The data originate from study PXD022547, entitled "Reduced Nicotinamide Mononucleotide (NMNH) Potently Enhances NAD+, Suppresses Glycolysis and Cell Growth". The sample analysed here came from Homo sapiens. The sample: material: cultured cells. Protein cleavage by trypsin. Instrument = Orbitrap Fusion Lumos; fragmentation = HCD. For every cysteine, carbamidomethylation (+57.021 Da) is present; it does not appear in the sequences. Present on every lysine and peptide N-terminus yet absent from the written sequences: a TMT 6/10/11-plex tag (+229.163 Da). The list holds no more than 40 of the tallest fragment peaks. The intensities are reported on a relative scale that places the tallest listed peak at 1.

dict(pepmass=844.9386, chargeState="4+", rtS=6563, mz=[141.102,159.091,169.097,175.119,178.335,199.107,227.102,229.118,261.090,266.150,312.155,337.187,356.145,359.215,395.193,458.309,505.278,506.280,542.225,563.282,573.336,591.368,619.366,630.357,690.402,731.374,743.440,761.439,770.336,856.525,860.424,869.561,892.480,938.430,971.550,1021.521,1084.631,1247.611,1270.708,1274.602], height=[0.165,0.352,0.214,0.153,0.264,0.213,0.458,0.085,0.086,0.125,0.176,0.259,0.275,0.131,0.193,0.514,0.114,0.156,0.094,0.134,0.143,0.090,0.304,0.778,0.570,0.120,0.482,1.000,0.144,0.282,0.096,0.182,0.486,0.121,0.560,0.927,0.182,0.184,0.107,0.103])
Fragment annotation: y1 = 175.12, y4 = 458.31, y5 = 573.34, y6 = 630.36, y7 = 743.44, y8 = 856.53, y9 = 971.55, y10 = 1084.63, y11 = 1270.71, b1 = 359.22, b2 = 506.28, b3 = 619.37, b4 = 690.40, b5 = 761.44, b6 = 892.48, b7 = 1021.52, b9 = 1247.61, a3 = 591.37, PA-CO internal = 141.10, PA internal = 169.10, EP-CO internal = 199.11, EP internal = 227.10, LD internal = 229.12, ME internal = 261.09, PAP internal = 266.15, PAPA internal = 337.19, EPE internal = 356.15, PEPA internal = 395.19, PAPAPA internal = 505.28, PEEW internal = 542.23, PEPAPA internal = 563.28, PEEWLD internal = 770.34, W immonium = 159.09
Putative peptide: EFLAAMEPEPAPAPAPEEWLDILGN[Deamidated]GLLR
Reliability: very strong
Modified residues: deamidation on N25; Theoretical neutral mass: 3375.7264 Da; Mass error: -0.3 ppm; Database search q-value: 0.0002; Protein: Peptidyl-prolyl cis-trans isomerase FKBP8 (FKBP8, Q14318); Position in protein: 75-103; Precursor neutral mass: 3375.725 Da; Residues whose order the peaks leave open: P8-E9, P10-E18, G26-L28